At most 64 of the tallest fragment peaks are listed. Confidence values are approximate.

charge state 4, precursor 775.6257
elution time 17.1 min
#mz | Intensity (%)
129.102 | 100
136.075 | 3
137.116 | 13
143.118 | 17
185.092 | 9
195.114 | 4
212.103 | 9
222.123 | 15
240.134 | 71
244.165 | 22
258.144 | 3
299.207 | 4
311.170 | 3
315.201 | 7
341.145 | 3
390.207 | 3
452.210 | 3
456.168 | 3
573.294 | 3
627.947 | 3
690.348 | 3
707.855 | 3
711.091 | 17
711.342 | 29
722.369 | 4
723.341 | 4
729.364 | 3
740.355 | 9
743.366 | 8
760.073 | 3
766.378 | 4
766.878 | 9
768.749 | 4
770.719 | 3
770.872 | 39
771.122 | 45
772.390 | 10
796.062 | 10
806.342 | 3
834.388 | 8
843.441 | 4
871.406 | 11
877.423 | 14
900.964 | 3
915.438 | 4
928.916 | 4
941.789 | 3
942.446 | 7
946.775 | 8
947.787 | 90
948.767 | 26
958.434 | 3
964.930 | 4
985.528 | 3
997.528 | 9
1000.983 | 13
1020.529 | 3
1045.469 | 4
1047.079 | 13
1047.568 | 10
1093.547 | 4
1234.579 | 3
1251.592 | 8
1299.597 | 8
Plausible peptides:
1. EKPDQDAEGKAEEKEGEKDAAAAKEEAPK isolated at M+1 | 0.90
Mods: none | Chemical formula: C128H208N36O53 | Calculated monoisotopic mass: 3097.4687 Da | Intensity explained: 66% | Bonds covered: 15 of 28 | From protein: Brain acid soluble protein 1 (BASP1, P80723) | Measured neutral mass: 3098.474 Da (M+1 peak) | Residues the ladder does not order: E1-K2, D4-Q5, A7-E8, G9-K10, A11-E12, E13-K14, E17-D19, A22-K24, P28-K29
Peak identities: 244.165 = y2, 315.201 = y3, 573.294 = y5, 843.441 = y8, 985.528 = y10, 707.855 = y14^2, 772.390 = y15^2, 900.964 = y17^2, 1000.983 = y19^2, 1093.547 = y21^2, 729.364 = y21^3, 796.062 = y23^3, 834.388 = y24^3, 915.438 = y26^3, 947.787 = y27^3, 711.091 = y27^4, 258.144 = b2, 871.406 = b16^2, 129.102 = y1-H2O, 240.134 = b2-H2O, 452.210 = b4-H2O, 770.872 = precursor-H2O^4, 771.122 = precursor-NH3^4, 341.145 = internal-PDQ, 456.168 = internal-PDQD, 711.342 = y27^4 M+1

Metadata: The sample comes from Homo sapiens. The fragments were produced by HCD.